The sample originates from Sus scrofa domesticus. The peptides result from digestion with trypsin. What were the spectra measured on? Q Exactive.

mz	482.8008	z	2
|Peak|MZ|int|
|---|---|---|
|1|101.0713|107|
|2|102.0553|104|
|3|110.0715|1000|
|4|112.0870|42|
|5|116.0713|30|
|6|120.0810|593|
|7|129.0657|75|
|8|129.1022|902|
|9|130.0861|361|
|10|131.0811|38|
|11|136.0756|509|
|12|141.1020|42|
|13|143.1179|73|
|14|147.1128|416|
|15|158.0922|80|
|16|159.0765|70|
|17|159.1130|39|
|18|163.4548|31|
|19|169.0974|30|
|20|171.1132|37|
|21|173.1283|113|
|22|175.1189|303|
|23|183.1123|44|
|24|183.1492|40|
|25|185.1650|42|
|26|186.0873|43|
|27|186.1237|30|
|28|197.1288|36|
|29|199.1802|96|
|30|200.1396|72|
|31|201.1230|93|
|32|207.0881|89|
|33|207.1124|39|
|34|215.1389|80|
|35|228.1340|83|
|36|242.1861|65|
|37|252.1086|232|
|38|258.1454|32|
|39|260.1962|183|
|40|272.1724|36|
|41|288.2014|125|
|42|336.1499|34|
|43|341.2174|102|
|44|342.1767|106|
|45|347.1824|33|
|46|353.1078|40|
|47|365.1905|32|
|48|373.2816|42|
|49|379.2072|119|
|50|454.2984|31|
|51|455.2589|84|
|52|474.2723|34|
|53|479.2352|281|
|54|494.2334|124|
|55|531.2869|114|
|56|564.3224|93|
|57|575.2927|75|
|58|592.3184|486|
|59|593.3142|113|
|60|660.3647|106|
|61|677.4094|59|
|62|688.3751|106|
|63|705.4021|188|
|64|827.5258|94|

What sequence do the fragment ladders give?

In neutral form, the 2+ precursor at m/z 482.8008 has a mass of 963.587 Da.

Here is the y series, read from the C-terminus and starting from water plus a proton (19.018):
y1 147.1128: +128.0950 = K
y2 260.1962: +113.0834 = L/I
y3 373.2816: +113.0854 = L/I
y 827.5258: +454.2442 = unidentified residues
Final y -> MH+: 137.07 = H

From the N-terminus, the b series, with one proton (1.007) as its origin:
b2 252.1086: +251.1013 = a gap that may be H + N (this step gives no order)
b3 365.1905: +113.0819 = L/I
b4 479.2352: +114.0447 = N
b5 592.3184: +113.0832 = L/I
b6 705.4021: +113.0837 = L/I
Step from the final b ion to the whole peptide (MH+ - H2O): 241.18 = a gap that may be K + L/I (this step gives no order)

From b 252.1086, y 827.5258 and the neutral mass: 114.03 = N

Record: peptide HNLNILIK, matched; mass 963.587 Da, calculated. Note that the steps do not separate L from I.

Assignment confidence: 99%
Assignments:
mz,ion
110.07,immonium H
129.10,y1-H2O
592.32,b5
147.11,y1
130.09,y1-NH3
479.24,b4
252.11,b2
705.40,b6
260.20,y2
342.18,int(NLN)
688.38,b6-NH3
341.22,int(LNI)
827.53,y7
564.32,a5
455.26,int(NLNI)
575.29,b5-NH3
242.19,y2-H2O
677.41,a6
373.28,y3
347.18,b3-H2O
365.19,b3
454.30,int(LNIL)